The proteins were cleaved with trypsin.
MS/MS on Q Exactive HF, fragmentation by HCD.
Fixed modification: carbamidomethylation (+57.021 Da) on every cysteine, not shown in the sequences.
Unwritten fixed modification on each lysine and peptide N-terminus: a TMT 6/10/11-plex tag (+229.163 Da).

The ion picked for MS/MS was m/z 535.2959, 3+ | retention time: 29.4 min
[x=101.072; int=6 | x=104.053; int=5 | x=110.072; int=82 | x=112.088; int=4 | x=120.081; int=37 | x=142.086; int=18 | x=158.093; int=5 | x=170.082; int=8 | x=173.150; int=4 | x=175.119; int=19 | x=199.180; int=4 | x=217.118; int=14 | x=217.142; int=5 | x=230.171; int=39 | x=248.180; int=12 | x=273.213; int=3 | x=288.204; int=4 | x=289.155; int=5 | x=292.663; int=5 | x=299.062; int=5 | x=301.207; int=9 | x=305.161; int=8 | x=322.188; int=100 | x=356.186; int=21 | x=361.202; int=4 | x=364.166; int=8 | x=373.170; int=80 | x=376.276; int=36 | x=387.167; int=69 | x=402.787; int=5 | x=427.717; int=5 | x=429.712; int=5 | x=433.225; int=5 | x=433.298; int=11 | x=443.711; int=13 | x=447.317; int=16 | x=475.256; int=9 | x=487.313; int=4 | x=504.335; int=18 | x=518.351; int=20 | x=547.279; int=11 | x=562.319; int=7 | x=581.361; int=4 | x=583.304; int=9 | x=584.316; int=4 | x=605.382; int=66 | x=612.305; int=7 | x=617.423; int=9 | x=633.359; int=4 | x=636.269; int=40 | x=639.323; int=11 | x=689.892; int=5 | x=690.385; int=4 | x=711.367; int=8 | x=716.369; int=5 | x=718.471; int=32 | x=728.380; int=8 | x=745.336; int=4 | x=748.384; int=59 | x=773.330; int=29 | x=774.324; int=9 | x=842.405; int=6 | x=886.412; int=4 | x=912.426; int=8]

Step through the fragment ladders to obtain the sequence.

The precursor, m/z 535.2959 with charge state 3+, has neutral mass 1602.866 Da.

With water plus a proton (19.018) as the starting point, the y ladder from the C-terminus reads:
y1 376.276: +357.258 = K(+229.16)
y2 447.317: +71.041 = A
y3 518.351: +71.034 = A
y4 605.382: +87.031 = S
y5 718.471: +113.089 = L/I
Subtracting the last y ion from MH+: 885.40 = a gap (residues unknown)

The b series is read from the N-terminus and starts from a proton (1.007):
b? 636.269: +635.262 = a gap (residues unknown)
b? 773.330: +137.061 = H
b? 886.412: +113.082 = L/I

Together the steps give [635.262]HLLSAAK, with each open stretch written as its mass. I and L are not distinguished.

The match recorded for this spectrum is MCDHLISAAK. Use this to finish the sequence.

Gap 635.262 -> [+229.1629]-MC[+57.0215]D (635.261)
Its calculated mass is 1602.863 Da, and the precursor gives 1602.866.

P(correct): 99%
Peaks accounted for:
104.053 → Imm-M
110.072 → Imm-H
230.171 → tag ion
376.276 → y1
387.167 → b4^2
443.711 → b5^2
447.317 → y2
518.351 → y3
605.382 → y4
636.269 → b3
718.471 → y5
745.336 → a4
773.330 → b4
886.412 → b5